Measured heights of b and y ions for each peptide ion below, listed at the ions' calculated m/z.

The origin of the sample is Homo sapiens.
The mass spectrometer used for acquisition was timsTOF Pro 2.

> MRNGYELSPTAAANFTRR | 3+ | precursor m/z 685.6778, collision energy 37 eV
288.149/38 <b2>
402.192/38 <b3>
432.268/100 <y3>
432.705/70 <b7 2+>
476.221/91 <b8 2+>
552.799/87 <y10 2+>
579.336/26 <y4>
596.315/50 <y11 2+>
610.790/91 <b11 2+>
622.277/59 <b5>
652.857/32 <y12 2+>
693.379/31 <y5>
717.378/37 <y13 2+>
751.319/39 <b6>
827.421/34 <y15 2+>
835.453/38 <y7>
864.403/39 <b7>
884.442/39 <y16 2+>
906.490/45 <y8>
940.957/21 <b17 2+>
951.435/28 <b8>
1007.538/28 <y9>
1104.591/9 <y10>

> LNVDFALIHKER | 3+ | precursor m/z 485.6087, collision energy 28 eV
228.134/32 <b2>
304.162/19 <y2>
327.203/22 <b3>
341.703/33 <y5 2+>
398.245/27 <y6 2+>
432.257/27 <y3>
433.764/32 <y7 2+>
442.230/37 <b4>
507.298/32 <y8 2+>
564.812/100 <y9 2+>
569.315/46 <y4>
614.346/54 <y10 2+>
660.335/21 <b6>
671.367/76 <y11 2+>
682.399/77 <y5>
795.484/36 <y6>
866.521/27 <y7>
1013.589/17 <y8>
1023.562/30 <b9>
1128.616/8 <y9>

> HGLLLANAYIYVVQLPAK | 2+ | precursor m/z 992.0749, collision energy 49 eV
218.150/42 <y2>
308.172/100 <b3>
315.203/75 <y3>
421.256/79 <b4>
428.287/57 <y4>
534.340/53 <b5>
556.345/53 <y5>
605.377/61 <b6>
655.414/67 <y6>
719.420/84 <b7>
790.457/35 <b8>
917.545/55 <y8>
953.520/17 <b9>
1030.630/72 <y9>
1066.604/52 <b10>
1193.693/19 <y10>
1229.668/53 <b11>
1328.736/37 <b12>
1378.773/59 <y12>
1427.805/64 <b13>
1449.810/55 <y13>
1555.863/8 <b14>

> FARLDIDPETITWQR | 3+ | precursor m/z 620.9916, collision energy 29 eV
416.222/59 <b7 2+>
489.257/22 <y3>
515.769/99 <y8 2+>
529.269/54 <b9 2+>
573.283/27 <y9 2+>
579.793/47 <b10 2+>
590.305/93 <y4>
603.325/15 <b5>
686.859/60 <b12 2+>
687.338/5 <y11 2+>
703.389/91 <y5>
716.409/35 <b6>
804.436/20 <y6>
831.436/100 <b7>
928.489/32 <b8>
933.479/60 <y7>
1030.532/37 <y8>
1057.531/33 <b9>
1158.579/36 <b10>
1271.663/5 <b11>

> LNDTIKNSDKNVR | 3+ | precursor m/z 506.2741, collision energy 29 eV
516.325/36 <y4>
537.307/53 <y9 2+>
587.831/67 <y10 2+>
622.318/34 <b11 2+>
631.352/100 <y5>
645.344/56 <y11 2+>
702.365/74 <y12 2+>
718.384/54 <y6>
832.427/8 <y7>
960.522/42 <y8>

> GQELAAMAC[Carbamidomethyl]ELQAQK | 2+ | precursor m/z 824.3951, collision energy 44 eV
275.171/98 <y2>
315.130/98 <b3>
346.208/38 <y3>
428.214/77 <b4>
474.267/42 <y4>
499.251/51 <b5>
587.351/54 <y5>
701.329/57 <b7>
716.394/7 <y6>
772.366/38 <b8>
876.424/94 <y7>
932.396/100 <b9>
947.461/19 <y8>
1078.502/66 <y9>
1149.539/94 <y10>
1220.576/48 <y11>
1302.582/16 <b12>
1333.660/11 <y12>
1462.703/28 <y13>

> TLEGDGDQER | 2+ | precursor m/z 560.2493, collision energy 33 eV
215.139/75 <b2>
401.203/27 <b4>
432.220/61 <y3>
516.230/59 <b5>
547.247/78 <y4>
604.269/77 <y5>
719.295/62 <y6>
776.317/93 <y7>
905.360/100 <y8>
1018.444/27 <y9>

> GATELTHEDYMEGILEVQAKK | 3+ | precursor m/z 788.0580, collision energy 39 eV
275.208/34 <y2>
346.245/18 <y3>
359.156/44 <b4>
408.253/78 <y7 2+>
464.795/35 <y8 2+>
472.240/20 <b5>
474.303/66 <y4>
493.306/54 <y9 2+>
557.827/54 <y10 2+>
559.243/41 <b10 2+>
573.288/41 <b6>
573.372/46 <y5>
624.764/62 <b11 2+>
689.285/58 <b12 2+>
702.414/54 <y6>
704.879/35 <y12 2+>
710.347/37 <b7>
717.796/65 <b13 2+>
774.338/47 <b14 2+>
815.499/100 <y7>
830.880/55 <b15 2+>
839.389/35 <b8>
895.443/45 <y15 2+>
928.583/26 <y8>
945.967/59 <y16 2+>
954.416/31 <b9>
985.604/38 <y9>
1002.509/36 <y17 2+>
1044.483/28 <b19 2+>
1067.030/50 <y18 2+>
1114.647/41 <y10>
1117.480/60 <b10>
1117.554/37 <y19 2+>
1245.687/14 <y11>
1248.520/46 <b11>
1377.563/45 <b12>
1434.584/12 <b13>
1547.668/15 <b14>

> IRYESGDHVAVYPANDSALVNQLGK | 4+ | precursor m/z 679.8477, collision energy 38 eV
465.274/39 <y9 2+>
479.723/47 <b8 2+>
529.257/98 <b9 2+>
559.320/67 <y5>
564.775/100 <b10 2+>
614.309/44 <b11 2+>
615.328/48 <y12 2+>
658.388/42 <y6>
695.841/55 <b12 2+>
744.367/40 <b13 2+>
771.472/37 <y7>
779.886/27 <b14 2+>
821.379/42 <b7>
836.908/28 <b15 2+>
842.509/29 <y8>
894.421/24 <b16 2+>
929.541/23 <y9>
937.937/44 <b17 2+>
958.438/42 <b8>
973.456/32 <b18 2+>
1029.998/28 <b19 2+>
1057.506/18 <b9>
1128.543/37 <b10>
1142.564/5 <y22 2+>
1158.611/23 <y11>
1227.612/34 <b11>
1229.648/24 <y12>

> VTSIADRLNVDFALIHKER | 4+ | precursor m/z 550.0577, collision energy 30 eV
285.161/38 <y4 2+>
398.245/28 <y6 2+>
432.257/22 <y3>
433.764/50 <y7 2+>
507.298/51 <y8 2+>
569.315/36 <y4>
614.346/31 <y10 2+>
666.351/100 <b12 2+>
682.399/20 <y5>
795.484/33 <y6>
805.960/21 <y13 2+>
863.473/34 <y14 2+>
866.521/21 <y7>
898.992/29 <y15 2+>
955.534/33 <y16 2+>
1013.589/13 <y8>
1128.616/39 <y9>

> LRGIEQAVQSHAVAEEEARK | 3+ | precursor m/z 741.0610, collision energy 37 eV
374.251/100 <y3>
466.246/39 <y8 2+>
503.294/56 <y4>
569.341/39 <b5>
610.331/90 <b11 2+>
613.810/40 <y11 2+>
632.336/40 <y5>
645.849/47 <b12 2+>
695.383/66 <b13 2+>
761.379/31 <y6>
768.436/16 <b7>
832.416/19 <y7>
867.505/27 <b8>
931.484/69 <y8>
976.495/47 <y18 2+>
995.563/5 <b9>
1002.521/20 <y9>
1082.595/44 <b10>
1139.580/18 <y10>

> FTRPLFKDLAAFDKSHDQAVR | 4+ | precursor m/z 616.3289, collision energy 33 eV
203.116/4 <b3 2+>
274.187/40 <y2>
405.224/56 <b3>
406.704/46 <y7 2+>
470.752/100 <y8 2+>
473.283/33 <y4>
503.279/41 <b8 2+>
559.821/66 <b9 2+>
588.310/68 <y5>
595.340/54 <b10 2+>
601.799/43 <y10 2+>
615.361/19 <b5>
637.318/42 <y11 2+>
672.836/28 <y12 2+>
725.369/55 <y6>
729.378/59 <y13 2+>
761.906/29 <b13 2+>
762.430/64 <b6>
786.892/38 <y14 2+>
812.401/52 <y7>
869.470/29 <b15 2+>
890.525/38 <b7>
940.496/29 <y8>
981.016/4 <y17 2+>
1005.552/26 <b8>
1055.523/36 <y9>
1107.593/21 <y19 2+>
1202.591/31 <y10>
1273.628/4 <y11>

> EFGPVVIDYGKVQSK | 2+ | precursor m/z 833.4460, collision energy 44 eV
334.140/21 <b3>
461.272/28 <y4>
530.261/27 <b5>
589.367/68 <y5>
629.329/22 <b6>
646.388/11 <y6>
742.413/25 <b7>
809.452/32 <y7>
857.440/18 <b8>
924.479/50 <y8>
1020.504/10 <b9>
1037.563/100 <y9>
1136.631/42 <y10>
1235.699/24 <y11>
1332.752/35 <y12>
1389.774/12 <y13>

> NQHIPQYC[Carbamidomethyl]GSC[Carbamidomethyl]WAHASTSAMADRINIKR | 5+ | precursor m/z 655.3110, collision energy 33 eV
359.685/100 <b6 2+>
380.168/66 <b3>
400.267/55 <y6 2+>
441.217/81 <b7 2+>
493.252/47 <b4>
590.305/69 <b5>
673.274/42 <b11 2+>
688.377/60 <y12 2+>
718.363/57 <b6>
731.893/34 <y13 2+>
767.412/87 <y14 2+>
835.941/76 <y15 2+>
871.460/46 <y16 2+>
881.426/51 <b7>
964.500/54 <y17 2+>
1044.515/60 <y18 2+>
1098.479/52 <b9>
1116.542/52 <y20 2+>